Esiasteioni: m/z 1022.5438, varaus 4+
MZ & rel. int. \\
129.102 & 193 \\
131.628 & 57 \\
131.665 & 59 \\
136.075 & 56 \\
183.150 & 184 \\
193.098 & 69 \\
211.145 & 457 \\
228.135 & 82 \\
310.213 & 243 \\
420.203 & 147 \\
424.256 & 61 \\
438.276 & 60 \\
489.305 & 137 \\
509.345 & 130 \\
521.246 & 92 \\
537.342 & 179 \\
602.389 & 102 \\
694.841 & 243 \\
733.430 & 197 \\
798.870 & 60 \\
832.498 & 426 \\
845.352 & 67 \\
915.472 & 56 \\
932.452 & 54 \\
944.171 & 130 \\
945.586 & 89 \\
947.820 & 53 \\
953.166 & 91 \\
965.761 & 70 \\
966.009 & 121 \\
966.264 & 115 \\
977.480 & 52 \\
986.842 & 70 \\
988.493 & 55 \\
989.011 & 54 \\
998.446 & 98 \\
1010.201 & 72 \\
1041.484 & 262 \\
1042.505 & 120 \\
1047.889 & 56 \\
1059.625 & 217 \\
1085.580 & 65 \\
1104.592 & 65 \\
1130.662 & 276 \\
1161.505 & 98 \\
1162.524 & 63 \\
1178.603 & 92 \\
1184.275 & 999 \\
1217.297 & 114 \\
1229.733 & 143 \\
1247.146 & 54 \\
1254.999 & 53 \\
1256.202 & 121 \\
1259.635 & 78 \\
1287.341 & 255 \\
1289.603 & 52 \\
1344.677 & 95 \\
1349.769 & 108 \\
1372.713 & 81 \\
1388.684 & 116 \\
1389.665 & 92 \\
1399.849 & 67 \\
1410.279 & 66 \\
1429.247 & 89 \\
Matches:
  GGIPLVPVFAVDRSQEILMILNKHDFGVPVYFDGMGR | 60%
  another sequence or form | 40%
Precursor neutral mass: 4086.146 Da
Assignments: Imm-Y at 136.075 | b3 at 228.135 | int. PLV at 310.213 | y4 at 420.203 | b5 at 438.276 | a6 at 509.345 | y9(2+) at 521.246 | b6 at 537.342 | y14(2+) at 798.870 | y34(4+) at 965.761 | y34(4+) iso1 at 966.009 | y34(4+) iso2 at 966.264 | y9 at 1041.484 | y31(3+) at 1184.275 | y32(3+) at 1217.297 | y33(3+) at 1254.999 | y34(3+) at 1287.341
Probably co-isolated: GYEEKYEVYKVPFTEIANKEVGLGIVANIVMLGALTK (4+, m/z 1022.30): y5 at 489.305 | y6 at 602.389 | y7 at 733.430 | y8 at 832.498 | y9 at 945.586 | b8 at 998.446 | y10 at 1059.625 | y11 at 1130.662 | y12 at 1229.733 | b10 at 1289.603 | b11 at 1388.684

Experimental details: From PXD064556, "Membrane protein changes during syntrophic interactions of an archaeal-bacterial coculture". Species listed for the study: Nitratidesulfovibrio vulgaris str. Hildenborough and Methanococcus maripaludis S2. Digestion enzyme: trypsin. Instrument: Orbitrap Exploris 480; fragmentation: HCD.